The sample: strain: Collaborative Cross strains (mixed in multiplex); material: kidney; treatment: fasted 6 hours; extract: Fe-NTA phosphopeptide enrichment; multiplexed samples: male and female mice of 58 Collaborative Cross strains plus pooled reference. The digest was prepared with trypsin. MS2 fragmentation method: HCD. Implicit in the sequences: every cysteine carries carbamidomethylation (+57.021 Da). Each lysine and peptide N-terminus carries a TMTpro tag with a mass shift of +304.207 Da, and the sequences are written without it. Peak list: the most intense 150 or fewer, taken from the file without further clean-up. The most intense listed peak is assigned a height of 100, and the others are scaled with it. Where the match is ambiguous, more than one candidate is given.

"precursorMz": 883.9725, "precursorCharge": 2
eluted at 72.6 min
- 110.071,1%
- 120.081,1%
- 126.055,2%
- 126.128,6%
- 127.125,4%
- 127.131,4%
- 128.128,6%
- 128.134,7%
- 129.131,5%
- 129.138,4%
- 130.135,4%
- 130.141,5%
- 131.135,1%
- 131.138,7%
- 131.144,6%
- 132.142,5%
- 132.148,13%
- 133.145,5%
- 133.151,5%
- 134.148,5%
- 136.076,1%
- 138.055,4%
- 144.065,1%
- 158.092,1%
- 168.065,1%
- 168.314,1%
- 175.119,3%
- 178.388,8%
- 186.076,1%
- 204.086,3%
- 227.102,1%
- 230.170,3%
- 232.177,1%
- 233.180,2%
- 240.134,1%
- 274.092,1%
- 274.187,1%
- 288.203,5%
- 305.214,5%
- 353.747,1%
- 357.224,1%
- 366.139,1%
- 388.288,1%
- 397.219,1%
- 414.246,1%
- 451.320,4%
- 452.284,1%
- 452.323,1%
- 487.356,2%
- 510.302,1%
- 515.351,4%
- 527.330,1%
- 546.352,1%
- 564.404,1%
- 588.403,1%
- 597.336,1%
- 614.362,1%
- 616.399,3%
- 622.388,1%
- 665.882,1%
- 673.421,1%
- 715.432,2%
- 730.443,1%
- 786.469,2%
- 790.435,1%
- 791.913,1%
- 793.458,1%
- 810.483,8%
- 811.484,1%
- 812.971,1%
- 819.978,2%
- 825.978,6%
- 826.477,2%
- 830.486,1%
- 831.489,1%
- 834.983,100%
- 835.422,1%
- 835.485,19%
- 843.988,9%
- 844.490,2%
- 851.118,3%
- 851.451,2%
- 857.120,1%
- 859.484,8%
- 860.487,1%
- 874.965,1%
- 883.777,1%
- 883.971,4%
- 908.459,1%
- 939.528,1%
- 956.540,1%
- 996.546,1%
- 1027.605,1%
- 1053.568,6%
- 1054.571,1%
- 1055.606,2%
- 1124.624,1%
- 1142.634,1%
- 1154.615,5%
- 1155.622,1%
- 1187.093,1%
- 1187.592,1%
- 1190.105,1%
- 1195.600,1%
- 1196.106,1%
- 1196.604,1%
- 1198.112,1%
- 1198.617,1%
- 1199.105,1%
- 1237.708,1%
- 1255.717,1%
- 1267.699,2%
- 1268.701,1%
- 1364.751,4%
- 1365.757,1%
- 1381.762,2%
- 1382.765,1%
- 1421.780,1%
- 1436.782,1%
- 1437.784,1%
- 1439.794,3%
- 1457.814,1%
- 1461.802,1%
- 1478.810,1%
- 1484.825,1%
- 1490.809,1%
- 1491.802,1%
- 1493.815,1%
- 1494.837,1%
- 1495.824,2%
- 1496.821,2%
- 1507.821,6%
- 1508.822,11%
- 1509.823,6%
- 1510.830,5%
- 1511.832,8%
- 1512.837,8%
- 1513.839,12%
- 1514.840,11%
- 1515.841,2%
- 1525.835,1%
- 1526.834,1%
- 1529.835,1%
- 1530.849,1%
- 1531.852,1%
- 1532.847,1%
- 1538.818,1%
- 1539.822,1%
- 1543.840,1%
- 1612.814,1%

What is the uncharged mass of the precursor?
1765.930 Da [(m/z − 1.00728) × 2].

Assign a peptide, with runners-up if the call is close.
PLTGGEPVSLGS(+79.97)LR - 0.95

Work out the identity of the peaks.
precursor-H3PO4^2 (834.983), precursor-H3PO4^2 M+1 (835.485), tag reporter (132.148), y(8)-H3PO4 (810.483), b(6) (859.484), tag reporter (128.134), tag reporter (131.138), tag reporter (128.128), tag reporter (131.144), tag reporter (126.128), y(11)-H3PO4 (1053.568), tag reporter (132.142), tag reporter (134.148), tag reporter (133.151), tag reporter (129.131), tag reporter (130.141), intact tag (305.214), y(2) (288.203), y(12)-H3PO4 (1154.615), tag reporter (133.145), tag reporter (129.138), tag reporter (127.131), tag reporter (130.135), b(2) (515.351), precursor^2 (883.971), tag reporter (127.125), y(1) (175.119), b(3) (616.399), b(8) (1055.606), b(12)-H3PO4 (1381.762), b(13)-H3PO4 M+2 (1496.821), b(13)-H3PO4 M+1 (1495.824), a(2) (487.356), y(13)-H3PO4 (1267.699), b(10) (1255.717), a(6) (831.489), y(10)-H3PO4 (996.546), b(13)-H3PO4 (1494.837), y(4)-H3PO4 (414.246), y(11)-H3PO4 M+1 (1054.571), y(8)-H3PO4 M+1 (811.484), precursor-H2O^2 (874.965), b(10)-H2O (1237.708), b(9) (1142.634), y(12)-H3PO4 M+1 (1155.622), b(6) M+1 (860.487), y(6)-H3PO4 (614.362), y(3)-H3PO4 (357.224), b(9)-H2O (1124.624), a(3) (588.403), b(4) (673.421), y(8) (908.459), y(5)-H3PO4 (527.330), y(9)-H3PO4 (939.528), b(5) (730.443), b(12)-H3PO4 M+1 (1382.765), y(1)-NH3 (158.092), y(13)-H3PO4 M+1 (1268.701), a(8) (1027.605), tag reporter (131.135), internal EP (227.102), b(7) (956.540)

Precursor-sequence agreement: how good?
The calculated value is m/z 883.9723, and the resulting error is +0.2 ppm.

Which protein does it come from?
Glutathione peroxidase 1 (Gpx1, P11352), residues 21 to 34.

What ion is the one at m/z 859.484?
m/z: 859.484 | Ion: b(6) | Description: the first 6 residues (PLTGGE), charge 1+

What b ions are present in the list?
b2, b3, b4, b5, b6, b7, b8, b9 and b10.